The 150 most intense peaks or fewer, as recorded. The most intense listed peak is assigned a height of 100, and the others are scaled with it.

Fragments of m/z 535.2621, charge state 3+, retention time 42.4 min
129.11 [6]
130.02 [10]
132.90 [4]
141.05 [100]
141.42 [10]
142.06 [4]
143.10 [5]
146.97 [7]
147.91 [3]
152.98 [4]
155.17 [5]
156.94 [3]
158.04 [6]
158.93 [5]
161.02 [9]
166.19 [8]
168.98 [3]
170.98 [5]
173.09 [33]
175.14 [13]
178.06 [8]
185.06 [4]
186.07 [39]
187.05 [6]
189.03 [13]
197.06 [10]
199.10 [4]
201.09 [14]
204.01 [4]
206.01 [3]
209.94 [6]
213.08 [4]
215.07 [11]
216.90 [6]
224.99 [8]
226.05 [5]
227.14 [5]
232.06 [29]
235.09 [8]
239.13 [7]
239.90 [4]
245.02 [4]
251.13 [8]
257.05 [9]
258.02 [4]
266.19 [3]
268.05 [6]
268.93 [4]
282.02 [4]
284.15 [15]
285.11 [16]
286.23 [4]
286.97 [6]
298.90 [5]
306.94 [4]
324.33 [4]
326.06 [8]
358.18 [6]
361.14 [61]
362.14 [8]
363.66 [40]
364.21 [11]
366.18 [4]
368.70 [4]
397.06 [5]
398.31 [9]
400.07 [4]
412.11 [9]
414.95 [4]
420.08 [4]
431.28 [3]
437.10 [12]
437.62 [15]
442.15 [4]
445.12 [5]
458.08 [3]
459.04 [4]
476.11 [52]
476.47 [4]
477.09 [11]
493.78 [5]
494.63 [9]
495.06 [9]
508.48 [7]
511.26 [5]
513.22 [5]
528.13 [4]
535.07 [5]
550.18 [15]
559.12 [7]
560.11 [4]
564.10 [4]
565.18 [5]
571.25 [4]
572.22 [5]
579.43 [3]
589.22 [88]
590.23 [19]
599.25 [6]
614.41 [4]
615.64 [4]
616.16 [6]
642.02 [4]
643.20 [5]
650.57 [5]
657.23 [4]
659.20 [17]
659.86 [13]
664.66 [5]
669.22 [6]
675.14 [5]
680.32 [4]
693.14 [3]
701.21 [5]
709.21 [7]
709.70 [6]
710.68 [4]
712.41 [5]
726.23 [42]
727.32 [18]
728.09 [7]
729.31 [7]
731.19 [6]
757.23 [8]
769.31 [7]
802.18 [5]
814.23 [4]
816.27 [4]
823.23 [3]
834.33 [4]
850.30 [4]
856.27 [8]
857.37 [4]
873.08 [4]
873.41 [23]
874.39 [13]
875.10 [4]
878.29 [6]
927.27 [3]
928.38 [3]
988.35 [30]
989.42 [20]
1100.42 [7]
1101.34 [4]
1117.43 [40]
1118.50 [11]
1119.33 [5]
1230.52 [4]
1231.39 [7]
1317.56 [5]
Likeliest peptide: [+57.0215]-KTSLEDFHLDEGR, probability 0.50; or K[+57.0215]TSLEDFHLDEGR, probability 0.35
The fragments leave the site open.
Measured neutral mass: 1602.764 Da
Assignments, taking the likeliest candidate: 175.14 (y1); 186.07 (b1); 215.07 (y2-NH3); 232.06 (y2); 361.14 (y3); 362.14 (y3 iso1); 363.66 (y6²⁺); 437.62 (y7²⁺); 476.11 (y4); 494.63 (y8²⁺); 550.18 (y9-H2O²⁺); 571.25 (y5-H2O); 589.22 (y5); 590.23 (y5 iso1); 599.25 (b5-NH3); 659.20 (y11²⁺); 726.23 (y6); 727.32 (y6 iso1); 873.41 (y7); 874.39 (y7 iso1); 878.29 (b7); 988.35 (y8); 989.42 (y8 iso1); 1117.43 (y9); 1118.50 (y9 iso1); 1230.52 (y10); 1317.56 (y11)

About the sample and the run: The proteins underwent trypsin digestion. Fragmentation was carried out by HCD. Expect fragment mass errors of up to 0.5 m/z.